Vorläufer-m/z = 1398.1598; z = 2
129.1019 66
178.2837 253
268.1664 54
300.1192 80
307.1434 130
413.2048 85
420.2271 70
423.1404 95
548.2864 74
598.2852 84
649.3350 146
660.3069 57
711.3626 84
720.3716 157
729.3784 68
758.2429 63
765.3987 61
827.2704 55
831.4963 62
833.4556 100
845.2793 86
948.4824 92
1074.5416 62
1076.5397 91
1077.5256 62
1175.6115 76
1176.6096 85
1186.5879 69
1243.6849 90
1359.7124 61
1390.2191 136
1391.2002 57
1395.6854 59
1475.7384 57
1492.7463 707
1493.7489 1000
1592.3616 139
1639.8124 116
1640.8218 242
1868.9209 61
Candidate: VVSYGDC[+57.0215]FDLFPGYVQDLATQIC[+57.0215]K [near certain, 99%]
PTMs: carbamidomethylation on C7 and carbamidomethylation on C23 | Elemental formula: C126H187N29O39S2 | Mass error: +2.4 ppm | Intensity explained: 58% | Bond coverage: 12 of 23 | Neutral mass: 2794.305 Da
Ion assignments:
y2	307.14
y3	420.23
y4	548.29
y5	649.34
y6	720.37
y7	833.46
y8	948.48
y9	1076.54
y10	1175.61
y12	1395.69
y13	1492.75
y14	1639.81
y1-H2O	129.10
b3-H2O	268.17
y10 isotope	1176.61
y13 isotope	1493.75

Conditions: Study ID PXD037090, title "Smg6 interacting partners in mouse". The sample was obtained from Mus musculus. Protein cleavage by trypsin. Recorded with HCD fragmentation (instrument: LTQ Orbitrap Elite).